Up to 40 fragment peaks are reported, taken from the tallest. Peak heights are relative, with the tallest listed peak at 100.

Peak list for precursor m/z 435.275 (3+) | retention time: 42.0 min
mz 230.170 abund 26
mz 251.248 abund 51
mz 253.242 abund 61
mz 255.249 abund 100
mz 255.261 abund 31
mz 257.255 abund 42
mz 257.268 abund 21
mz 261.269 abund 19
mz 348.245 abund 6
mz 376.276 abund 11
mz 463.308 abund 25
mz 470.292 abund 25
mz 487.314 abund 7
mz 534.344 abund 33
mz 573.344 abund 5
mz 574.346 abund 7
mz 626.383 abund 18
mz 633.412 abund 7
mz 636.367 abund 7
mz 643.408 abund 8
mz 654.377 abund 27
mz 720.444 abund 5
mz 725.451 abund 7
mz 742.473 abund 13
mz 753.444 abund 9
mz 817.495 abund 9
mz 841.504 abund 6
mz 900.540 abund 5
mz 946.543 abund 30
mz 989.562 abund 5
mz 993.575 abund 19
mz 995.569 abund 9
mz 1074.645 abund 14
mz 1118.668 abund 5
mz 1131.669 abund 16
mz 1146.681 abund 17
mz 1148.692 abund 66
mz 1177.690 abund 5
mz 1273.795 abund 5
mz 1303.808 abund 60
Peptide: [TMT6plex]-TRPSVASK[TMT6plex] 0.99
Modifications: a TMT 6/10/11-plex tag on the N-terminus and a TMT 6/10/11-plex tag on K8 | Molecular formula: C51[13C]8H104N14[15N]2O16 | Explained intensity: 30% | Backbone bonds with an ion: 6 of 7 | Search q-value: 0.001 | Protein's organism: Cyprinodon variegatus | Measured neutral mass: 1302.803 Da
Fragment matches:
1303.808,precursor
534.344,y3
654.377,b4-17
230.170,intact tag
463.308,y2
470.292,b2-17
376.276,y1
817.495,y6
753.444,b5-17
487.314,b2
633.412,y4
841.504,b6
720.444,y5

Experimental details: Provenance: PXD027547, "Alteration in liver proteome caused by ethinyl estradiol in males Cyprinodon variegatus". Species of origin: Cyprinodon variegatus. Proteins were proteolysed with trypsin. These spectra were measured on LTQ Orbitrap Elite.